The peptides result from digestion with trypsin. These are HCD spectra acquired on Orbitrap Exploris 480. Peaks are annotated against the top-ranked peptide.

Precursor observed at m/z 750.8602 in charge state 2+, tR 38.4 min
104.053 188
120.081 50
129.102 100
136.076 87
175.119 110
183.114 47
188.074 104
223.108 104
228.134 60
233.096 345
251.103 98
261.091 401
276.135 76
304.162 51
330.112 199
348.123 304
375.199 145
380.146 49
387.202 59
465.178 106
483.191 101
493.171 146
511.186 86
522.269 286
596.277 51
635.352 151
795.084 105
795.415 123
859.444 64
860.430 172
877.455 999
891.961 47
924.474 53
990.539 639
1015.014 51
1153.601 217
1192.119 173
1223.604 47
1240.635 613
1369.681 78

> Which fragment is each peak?
175.119	y1 +R
304.162	y2 +E
375.199	y3 +A
522.269	y4 +F
635.352	y5 +L
877.455	y7 +QN
990.539	y8 +I
1153.601	y9 +Y
1240.635	y10 +S
1369.681	y11 +E
261.091	b2 +ME
348.123	b3 +S
511.186	b4 +Y
859.444	y7-H2O
860.430	y7-NH3
1223.604	y10-NH3
330.112	b3-H2O
493.171	b4-H2O
233.096	a2
483.191	a4
223.108	int. SY-CO
228.134	int. NL
251.103	int. SY
380.146	int. ESY
104.053	immonium M
120.081	immonium F
136.076	immonium Y

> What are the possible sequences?
MESYIQNLFAER
ID confidence: 99%
Next best: none